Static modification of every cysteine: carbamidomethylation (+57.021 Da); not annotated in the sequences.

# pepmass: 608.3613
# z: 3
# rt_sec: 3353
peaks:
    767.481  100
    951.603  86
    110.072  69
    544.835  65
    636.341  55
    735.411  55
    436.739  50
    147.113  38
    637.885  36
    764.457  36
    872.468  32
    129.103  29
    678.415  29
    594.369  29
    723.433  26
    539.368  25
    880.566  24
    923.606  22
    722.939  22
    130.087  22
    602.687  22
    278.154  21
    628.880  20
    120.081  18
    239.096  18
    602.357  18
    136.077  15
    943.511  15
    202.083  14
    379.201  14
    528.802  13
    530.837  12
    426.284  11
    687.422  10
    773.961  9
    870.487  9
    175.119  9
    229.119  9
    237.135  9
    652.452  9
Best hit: RLGVLIDLAHVSVATMK 0.99
PTMs: none | Molecular formula: C81H143N23O22S | Monoisotopic mass: 1822.0499 Da | Cleavages seen: 13 of 16 | Taxon: Homo sapiens | Measured neutral mass: 1822.062 Da
Peak annotations:
- y1, 147.113
- y2, 278.154
- y3, 379.201
- y6, 636.341
- y7, 735.411
- y8, 872.468
- y8 2+, 436.739
- y9, 943.511
- y10 2+, 528.802
- b4, 426.284
- b5, 539.368
- b6, 652.452
- b7, 767.481
- b8, 880.566
- b9, 951.603
- b10 2+, 544.835
- b11 2+, 594.369
- b12 2+, 637.885
- b13 2+, 687.422
- b14 2+, 722.939
- y1-H2O, 129.103
- y1-NH3, 130.087
- b12-H2O 2+, 628.880
- b13-H2O 2+, 678.415
- b15-H2O 2+, 764.457
- a9, 923.606
- parent-H2O 3+, 602.357
- parent-NH3 3+, 602.687
- internal ID, 229.119
- internal HV, 237.135
- Imm-H, 110.072

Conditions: Taxon: Homo sapiens. The spectra were recorded with HCD fragmentation.